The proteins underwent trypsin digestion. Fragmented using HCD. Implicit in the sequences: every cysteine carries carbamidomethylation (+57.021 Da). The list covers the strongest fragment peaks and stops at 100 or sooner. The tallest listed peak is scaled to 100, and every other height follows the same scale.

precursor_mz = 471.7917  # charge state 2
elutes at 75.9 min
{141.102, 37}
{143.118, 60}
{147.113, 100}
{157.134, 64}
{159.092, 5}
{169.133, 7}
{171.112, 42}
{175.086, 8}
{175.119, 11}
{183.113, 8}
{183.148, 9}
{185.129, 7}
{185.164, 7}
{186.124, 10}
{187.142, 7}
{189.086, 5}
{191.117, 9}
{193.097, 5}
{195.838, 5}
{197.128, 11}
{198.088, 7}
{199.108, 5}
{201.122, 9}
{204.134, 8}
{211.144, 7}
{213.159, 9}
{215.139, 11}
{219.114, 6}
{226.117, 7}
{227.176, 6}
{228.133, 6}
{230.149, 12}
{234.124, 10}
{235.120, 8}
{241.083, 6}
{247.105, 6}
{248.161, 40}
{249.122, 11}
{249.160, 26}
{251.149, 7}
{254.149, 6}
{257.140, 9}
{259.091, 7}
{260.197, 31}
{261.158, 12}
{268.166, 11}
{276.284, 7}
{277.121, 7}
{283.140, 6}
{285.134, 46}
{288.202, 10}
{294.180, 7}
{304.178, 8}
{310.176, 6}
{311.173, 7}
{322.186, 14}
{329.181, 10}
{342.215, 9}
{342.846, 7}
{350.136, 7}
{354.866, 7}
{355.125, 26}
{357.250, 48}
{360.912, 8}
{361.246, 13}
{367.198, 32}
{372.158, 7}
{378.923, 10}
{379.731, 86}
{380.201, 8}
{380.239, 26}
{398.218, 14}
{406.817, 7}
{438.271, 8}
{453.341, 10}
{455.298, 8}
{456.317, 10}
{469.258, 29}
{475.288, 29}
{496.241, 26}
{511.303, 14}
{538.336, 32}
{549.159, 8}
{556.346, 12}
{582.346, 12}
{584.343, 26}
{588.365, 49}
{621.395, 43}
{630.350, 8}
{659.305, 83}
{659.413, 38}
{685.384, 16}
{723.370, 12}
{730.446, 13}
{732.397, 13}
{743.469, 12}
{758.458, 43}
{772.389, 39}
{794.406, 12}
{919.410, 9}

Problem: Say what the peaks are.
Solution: y1 (147.113), y2 (248.161), y3 (361.246), y5 (621.395), y6 (758.458), y6(2+) (379.731), b2 (185.129), b3 (322.186), b4 (469.258), b5 (582.346), y2-H2O (230.149), y4-H2O (456.317), b3-H2O (304.178), a2 (157.134), IHF internal (398.218), IHFL internal (511.303)

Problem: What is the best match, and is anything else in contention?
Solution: AIHFLLTK
ID confidence: 99%
Probable co-eluting peptide: GLIYEGYK (2+, m/z 471.75): b2 (171.112), y2 (310.176), y3 (367.198), y4 (496.241), y5 (659.305), y6 (772.389)